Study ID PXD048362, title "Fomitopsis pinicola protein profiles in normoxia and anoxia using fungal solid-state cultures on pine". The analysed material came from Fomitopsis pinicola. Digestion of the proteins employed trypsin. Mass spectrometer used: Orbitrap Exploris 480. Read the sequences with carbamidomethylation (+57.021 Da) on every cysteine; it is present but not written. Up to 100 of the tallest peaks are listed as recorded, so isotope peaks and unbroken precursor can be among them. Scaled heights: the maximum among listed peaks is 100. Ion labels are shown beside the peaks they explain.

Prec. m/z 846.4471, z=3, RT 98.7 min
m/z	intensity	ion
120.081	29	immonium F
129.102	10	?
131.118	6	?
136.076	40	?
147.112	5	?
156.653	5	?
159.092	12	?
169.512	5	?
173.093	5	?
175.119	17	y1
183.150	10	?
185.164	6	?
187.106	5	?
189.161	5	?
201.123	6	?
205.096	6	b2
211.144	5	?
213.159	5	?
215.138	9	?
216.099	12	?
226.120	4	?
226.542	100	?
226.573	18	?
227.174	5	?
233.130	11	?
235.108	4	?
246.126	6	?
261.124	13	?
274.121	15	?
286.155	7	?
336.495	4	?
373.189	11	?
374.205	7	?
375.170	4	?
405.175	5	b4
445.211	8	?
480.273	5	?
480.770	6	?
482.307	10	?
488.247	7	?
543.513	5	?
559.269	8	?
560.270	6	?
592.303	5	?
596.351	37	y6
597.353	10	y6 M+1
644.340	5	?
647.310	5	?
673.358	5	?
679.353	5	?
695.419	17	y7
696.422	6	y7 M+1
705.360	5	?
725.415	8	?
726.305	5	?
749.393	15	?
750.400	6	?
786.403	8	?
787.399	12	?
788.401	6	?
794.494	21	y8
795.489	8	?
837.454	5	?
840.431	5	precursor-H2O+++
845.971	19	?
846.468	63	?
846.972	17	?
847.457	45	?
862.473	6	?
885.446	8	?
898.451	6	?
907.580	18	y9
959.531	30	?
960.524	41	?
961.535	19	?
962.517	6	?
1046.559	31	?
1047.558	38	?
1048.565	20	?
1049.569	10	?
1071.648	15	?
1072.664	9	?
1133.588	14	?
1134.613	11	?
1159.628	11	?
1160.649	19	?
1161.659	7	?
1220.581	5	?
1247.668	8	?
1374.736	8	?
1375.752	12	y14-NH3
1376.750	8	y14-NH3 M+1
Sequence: GFEADQLEAALEGAEVIVVPAGVPR, probability 90%
Mods: none
Elemental formula: C113H181N29O37
Calculated mass: 2536.3173 Da
Precursor error: +0.8 ppm
Share of listed intensity explained: 16%
Bonds covered: 7 of 24
Order not fixed by the main ion series: G1-F2, E3-A4, D5-V16, P20-P24